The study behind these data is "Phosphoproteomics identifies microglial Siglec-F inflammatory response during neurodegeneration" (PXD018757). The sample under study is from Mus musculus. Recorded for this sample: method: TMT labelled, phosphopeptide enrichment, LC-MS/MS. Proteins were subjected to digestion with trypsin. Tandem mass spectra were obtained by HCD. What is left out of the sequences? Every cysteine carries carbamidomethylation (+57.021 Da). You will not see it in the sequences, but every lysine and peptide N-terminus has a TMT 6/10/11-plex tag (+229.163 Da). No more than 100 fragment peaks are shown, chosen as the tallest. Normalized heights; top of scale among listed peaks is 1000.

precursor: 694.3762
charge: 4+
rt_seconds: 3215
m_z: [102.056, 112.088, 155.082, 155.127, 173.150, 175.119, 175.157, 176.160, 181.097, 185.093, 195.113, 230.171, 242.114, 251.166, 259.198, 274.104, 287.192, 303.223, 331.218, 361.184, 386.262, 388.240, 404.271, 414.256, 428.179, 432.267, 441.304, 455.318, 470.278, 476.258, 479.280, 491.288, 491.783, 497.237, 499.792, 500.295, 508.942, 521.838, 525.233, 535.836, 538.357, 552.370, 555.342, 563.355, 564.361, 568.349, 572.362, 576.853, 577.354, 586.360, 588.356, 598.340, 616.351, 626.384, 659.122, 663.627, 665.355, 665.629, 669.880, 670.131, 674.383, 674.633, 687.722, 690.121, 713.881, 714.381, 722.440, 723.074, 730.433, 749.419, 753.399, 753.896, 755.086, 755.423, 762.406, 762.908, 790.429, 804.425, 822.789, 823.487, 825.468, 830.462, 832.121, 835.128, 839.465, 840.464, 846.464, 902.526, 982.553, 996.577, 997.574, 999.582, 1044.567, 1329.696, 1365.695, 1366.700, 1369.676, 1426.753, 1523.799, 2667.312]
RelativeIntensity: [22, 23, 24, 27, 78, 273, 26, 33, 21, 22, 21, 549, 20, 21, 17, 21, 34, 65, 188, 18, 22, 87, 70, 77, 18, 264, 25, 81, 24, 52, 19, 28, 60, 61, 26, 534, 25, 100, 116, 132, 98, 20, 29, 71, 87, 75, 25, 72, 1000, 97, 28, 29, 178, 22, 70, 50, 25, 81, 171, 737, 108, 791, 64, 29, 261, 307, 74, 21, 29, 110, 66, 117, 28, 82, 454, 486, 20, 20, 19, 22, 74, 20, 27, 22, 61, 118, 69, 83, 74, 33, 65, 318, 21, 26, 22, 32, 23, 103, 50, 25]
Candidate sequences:
1. TTPSPKT(+79.97)PPGSGEPPKSGER - 99%
PTMs: phosphorylation on T7
Molecular formula: C109[13C]12H200N28[15N]3O40P
Monoisotopic mass: 2773.4620 Da
Bonds covered: 11 of 19
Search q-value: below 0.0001
Ion assignments: 577.354 = b7-H3PO4^2+, 230.171 = cleaved tag, 500.295 = y7^2+, 762.908 = y13^2+ isotope, 762.406 = y13^2+, 999.582 = y7, 714.381 = y12^2+ isotope, 175.119 = y1, 432.267 = b2, 713.881 = y12^2+, 331.218 = b1, 616.351 = b4, 669.880 = precursor-H3PO4^4+, 535.836 = b6^2+, 753.896 = y13-NH3^2+, 525.233 = internal PPGSGE, 1426.753 = y12, 902.526 = y6, 455.318 = internal PK, 414.256 = b2-H2O, 982.553 = y7-NH3, 825.468 = internal PPKSGE, 404.271 = a2, 753.399 = y13-H2O^2+, 303.223 = a1, 839.465 = b13-H3PO4^2+, 491.783 = y7-NH3^2+, 476.258 = y12^3+, 1523.799 = y13, 598.340 = b4-H2O, 690.121 = precursor-NH3^4+, 588.356 = a4, 491.288 = y7-H2O^2+, 1329.696 = y11, 665.355 = y11^2+, 155.082 = internal PG, 112.088 = imm R-NH3, 185.093 = internal PS, 102.056 = imm E, 274.104 = internal SGE, 181.097 = y3^2+, 195.113 = internal PP, 242.114 = internal PGS, 552.370 = internal PPK, 361.184 = y3, 428.179 = internal PGSGE